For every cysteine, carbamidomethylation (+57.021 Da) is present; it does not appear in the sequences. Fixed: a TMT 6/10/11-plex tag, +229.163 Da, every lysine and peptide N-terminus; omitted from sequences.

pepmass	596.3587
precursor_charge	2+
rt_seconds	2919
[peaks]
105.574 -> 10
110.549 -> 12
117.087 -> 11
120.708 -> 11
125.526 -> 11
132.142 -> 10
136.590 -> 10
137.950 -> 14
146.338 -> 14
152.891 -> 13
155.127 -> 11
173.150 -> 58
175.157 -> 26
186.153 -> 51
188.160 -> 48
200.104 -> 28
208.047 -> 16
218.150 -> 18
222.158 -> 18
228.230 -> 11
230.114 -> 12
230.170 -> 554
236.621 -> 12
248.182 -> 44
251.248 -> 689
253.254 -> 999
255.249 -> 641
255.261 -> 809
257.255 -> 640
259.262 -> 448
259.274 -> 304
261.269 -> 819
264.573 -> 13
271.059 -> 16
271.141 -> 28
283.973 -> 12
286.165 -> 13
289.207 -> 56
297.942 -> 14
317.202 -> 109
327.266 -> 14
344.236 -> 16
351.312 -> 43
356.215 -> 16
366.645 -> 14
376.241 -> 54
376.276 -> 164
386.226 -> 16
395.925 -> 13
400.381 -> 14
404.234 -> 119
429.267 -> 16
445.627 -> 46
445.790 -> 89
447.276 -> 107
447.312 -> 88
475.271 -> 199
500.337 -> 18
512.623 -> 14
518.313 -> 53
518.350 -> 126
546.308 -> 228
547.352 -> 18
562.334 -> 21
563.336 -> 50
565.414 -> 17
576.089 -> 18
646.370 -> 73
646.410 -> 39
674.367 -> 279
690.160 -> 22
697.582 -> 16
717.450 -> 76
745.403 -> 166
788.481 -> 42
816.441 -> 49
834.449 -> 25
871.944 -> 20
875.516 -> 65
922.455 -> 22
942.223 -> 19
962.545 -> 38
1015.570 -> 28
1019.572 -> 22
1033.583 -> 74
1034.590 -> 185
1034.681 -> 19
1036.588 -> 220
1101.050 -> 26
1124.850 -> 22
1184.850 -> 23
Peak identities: 376.276: y1; 447.312: y2; 518.350: y3; 646.410: y4; 717.450: y5; 788.481: y6; 875.516: y7; 317.202: b1; 404.234: b2; 475.271: b3; 546.308: b4; 674.367: b5; 745.403: b6; 816.441: b7; 500.337: y3-H2O; 386.226: b2-H2O; 289.207: a1; 376.241: a2; 447.276: a3; 518.313: a4; 646.370: a5; 230.114: internal SAA; 271.141: internal AAQ; 230.170: intact tag
Proposed peptides:
1. SSAAQAAK [high]
Modifications: only the fixed ones | Calculated monoisotopic mass: 1190.7025 Da | Precursor mass error: +0.3 ppm | Explained intensity: 28% | Bonds covered: 7 of 7 | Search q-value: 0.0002 | Species: Mytilus galloprovincialis | Precursor neutral mass: 1190.703 Da | Residues the ladder does not order: none

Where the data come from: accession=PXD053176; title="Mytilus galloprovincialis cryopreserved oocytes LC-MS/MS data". Source species: Mytilus galloprovincialis. Sample details: material: oocytes; multiplexed conditions: seawater control, DMSO 1.5 M, ethylene glycol 1.5 M, each cryoprotectant with flash freezing or monitored slow freezing; fraction: 5. Protease: trypsin. Instrument for these spectra: LTQ Orbitrap Elite.